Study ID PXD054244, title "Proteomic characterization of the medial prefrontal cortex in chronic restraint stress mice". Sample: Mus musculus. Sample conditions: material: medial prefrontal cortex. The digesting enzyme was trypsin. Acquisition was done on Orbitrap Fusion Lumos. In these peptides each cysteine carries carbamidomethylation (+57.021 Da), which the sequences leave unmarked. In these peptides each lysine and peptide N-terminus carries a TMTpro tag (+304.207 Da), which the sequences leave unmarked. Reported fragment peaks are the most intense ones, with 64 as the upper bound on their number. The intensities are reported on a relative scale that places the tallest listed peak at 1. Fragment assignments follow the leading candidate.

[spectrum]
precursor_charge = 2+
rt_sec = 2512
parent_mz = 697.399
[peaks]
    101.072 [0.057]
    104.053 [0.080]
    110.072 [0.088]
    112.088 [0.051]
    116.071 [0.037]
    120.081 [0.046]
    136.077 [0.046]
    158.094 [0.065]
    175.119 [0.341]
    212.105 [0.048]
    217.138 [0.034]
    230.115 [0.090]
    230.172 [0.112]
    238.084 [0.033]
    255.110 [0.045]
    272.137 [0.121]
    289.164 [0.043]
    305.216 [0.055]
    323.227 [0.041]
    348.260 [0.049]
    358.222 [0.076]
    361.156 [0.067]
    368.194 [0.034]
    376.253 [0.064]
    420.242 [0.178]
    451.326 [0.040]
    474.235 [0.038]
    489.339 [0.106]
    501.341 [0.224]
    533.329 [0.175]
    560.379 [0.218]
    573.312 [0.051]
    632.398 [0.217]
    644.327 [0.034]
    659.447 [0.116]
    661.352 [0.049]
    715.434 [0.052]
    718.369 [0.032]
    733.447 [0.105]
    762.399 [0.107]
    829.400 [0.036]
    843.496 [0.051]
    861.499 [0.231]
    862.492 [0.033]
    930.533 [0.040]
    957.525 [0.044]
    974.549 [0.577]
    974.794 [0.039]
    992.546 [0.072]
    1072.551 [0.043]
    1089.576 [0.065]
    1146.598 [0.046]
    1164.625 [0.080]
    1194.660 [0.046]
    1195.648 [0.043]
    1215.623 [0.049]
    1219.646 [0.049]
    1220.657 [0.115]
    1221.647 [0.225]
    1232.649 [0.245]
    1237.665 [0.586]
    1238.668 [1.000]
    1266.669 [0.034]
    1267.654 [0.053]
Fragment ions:
175.119,y1
289.164,y2
661.352,y5
762.399,y6
974.549,y8
420.242,b1
533.329,b2
632.398,b3
733.447,b4
861.499,b5
992.546,b6
158.094,y1-17
272.137,y2-17
644.327,y5-17
957.525,y8-17
715.434,b4-18
843.496,b5-18
361.156,int TQM
101.072,imm. Q
104.053,imm. M
112.088,imm. R-17
305.216,intact tag
Ranking:
#1 DLVTQMINR: firm, 99%
Modifications: only the fixed ones; Molecular formula: C53[13C]7H105N15[15N]2O18S; Matched intensity: 38%; Bond coverage: 8 of 8; Measured neutral mass: 1392.783 Da; Order taken from the database: none